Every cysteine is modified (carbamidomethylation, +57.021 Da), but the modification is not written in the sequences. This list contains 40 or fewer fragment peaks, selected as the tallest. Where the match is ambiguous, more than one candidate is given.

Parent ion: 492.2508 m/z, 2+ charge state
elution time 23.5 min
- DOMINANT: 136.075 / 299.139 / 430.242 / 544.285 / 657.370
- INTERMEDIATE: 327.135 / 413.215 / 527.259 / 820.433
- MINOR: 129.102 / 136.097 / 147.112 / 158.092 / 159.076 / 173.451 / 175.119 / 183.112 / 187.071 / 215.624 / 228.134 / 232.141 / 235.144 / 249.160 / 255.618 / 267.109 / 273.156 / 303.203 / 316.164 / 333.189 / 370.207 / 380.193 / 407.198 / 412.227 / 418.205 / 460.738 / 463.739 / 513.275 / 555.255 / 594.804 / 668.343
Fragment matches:
mz,ion
175.119,y1 +R
232.141,y2 +G
333.189,y3 +T
430.242,y4 +P
215.624,y4++
544.285,y5 +N
657.370,y6 +I
820.433,y7 +Y
327.135,b2 +YY
158.092,y1-NH3
316.164,y3-NH3
413.215,y4-NH3
527.259,y5-NH3
299.139,a2
412.227,a3
159.076,internal TG
228.134,internal IN
136.075,imm Y
Sequences that fit: {"YYINPTGR": "secure"}
Chemical formula: C45H66N12O13
Bond coverage: 7 of 7
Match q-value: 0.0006
Protein match: S-adenosylmethionine synthase (metK, Q8RGE5)
Protein positions: 219-226
Neutral mass: 982.487 Da
Residues the ladder does not order: none

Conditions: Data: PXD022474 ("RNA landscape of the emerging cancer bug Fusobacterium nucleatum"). The biological material was derived from Fusobacterium nucleatum subsp. nucleatum ATCC 23726. The digestion used trypsin. Tandem mass spectra were obtained on Orbitrap Fusion by means of HCD fragmentation.